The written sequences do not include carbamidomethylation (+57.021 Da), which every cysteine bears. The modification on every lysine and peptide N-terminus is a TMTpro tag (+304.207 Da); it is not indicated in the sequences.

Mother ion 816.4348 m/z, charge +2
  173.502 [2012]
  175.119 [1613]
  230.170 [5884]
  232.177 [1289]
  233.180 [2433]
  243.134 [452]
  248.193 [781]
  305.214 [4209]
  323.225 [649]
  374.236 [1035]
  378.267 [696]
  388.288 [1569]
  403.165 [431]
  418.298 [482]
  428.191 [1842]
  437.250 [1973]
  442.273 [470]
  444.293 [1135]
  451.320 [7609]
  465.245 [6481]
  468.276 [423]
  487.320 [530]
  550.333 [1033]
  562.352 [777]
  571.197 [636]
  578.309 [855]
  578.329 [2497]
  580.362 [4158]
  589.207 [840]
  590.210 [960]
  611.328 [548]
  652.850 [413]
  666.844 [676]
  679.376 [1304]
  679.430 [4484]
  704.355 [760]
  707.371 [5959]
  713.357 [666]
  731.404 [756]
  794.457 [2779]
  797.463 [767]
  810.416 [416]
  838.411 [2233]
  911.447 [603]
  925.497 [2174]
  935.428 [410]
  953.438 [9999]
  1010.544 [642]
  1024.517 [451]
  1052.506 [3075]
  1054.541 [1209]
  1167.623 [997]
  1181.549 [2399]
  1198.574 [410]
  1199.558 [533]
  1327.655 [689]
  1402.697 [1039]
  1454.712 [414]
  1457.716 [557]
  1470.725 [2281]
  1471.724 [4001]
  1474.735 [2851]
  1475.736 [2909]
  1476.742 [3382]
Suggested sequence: CLEMDVEK
Assignment confidence: almost certain
Mods: only the fixed ones
Explained intensity: 57%
Bonds covered: 7 of 7
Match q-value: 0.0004
Order not fixed by the main ion series: none
Interpreted peaks:
  173.502 [2012] = unknown
  175.119 [1613] = unknown
  230.170 [5884] = unknown
  232.177 [1289] = unknown
  233.180 [2433] = unknown
  243.134 [452] = int. LE
  248.193 [781] = unknown
  305.214 [4209] = tag ion
  323.225 [649] = unknown
  374.236 [1035] = unknown
  378.267 [696] = unknown
  388.288 [1569] = unknown
  403.165 [431] = unknown
  418.298 [482] = unknown
  428.191 [1842] = unknown
  437.250 [1973] = a1
  442.273 [470] = unknown
  444.293 [1135] = unknown
  451.320 [7609] = y1
  465.245 [6481] = b1
  468.276 [423] = unknown
  487.320 [530] = unknown
  550.333 [1033] = a2
  562.352 [777] = y2-H2O
  571.197 [636] = unknown
  578.309 [855] = unknown
  578.329 [2497] = b2
  580.362 [4158] = y2
  589.207 [840] = unknown
  590.210 [960] = unknown
  611.328 [548] = unknown
  652.850 [413] = unknown
  666.844 [676] = unknown
  679.376 [1304] = a3
  679.430 [4484] = y3
  704.355 [760] = unknown
  707.371 [5959] = b3
  713.357 [666] = unknown
  731.404 [756] = unknown
  794.457 [2779] = y4
  797.463 [767] = unknown
  810.416 [416] = a4
  838.411 [2233] = b4
  911.447 [603] = unknown
  925.497 [2174] = y5
  935.428 [410] = b5-H2O
  953.438 [9999] = b5
  1010.544 [642] = unknown
  1024.517 [451] = a6
  1052.506 [3075] = b6
  1054.541 [1209] = y6
  1167.623 [997] = y7
  1181.549 [2399] = b7
  1198.574 [410] = unknown
  1199.558 [533] = unknown
  1327.655 [689] = unknown
  1402.697 [1039] = unknown
  1454.712 [414] = unknown
  1457.716 [557] = unknown
  1470.725 [2281] = unknown
  1471.724 [4001] = unknown
  1474.735 [2851] = unknown
  1475.736 [2909] = unknown
  1476.742 [3382] = unknown

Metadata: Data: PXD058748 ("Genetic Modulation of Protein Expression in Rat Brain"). The sample was sourced from Rattus norvegicus. Recorded for this sample: material: whole brain. Digestion: trypsin. Instrument and fragmentation method: Orbitrap Fusion, HCD.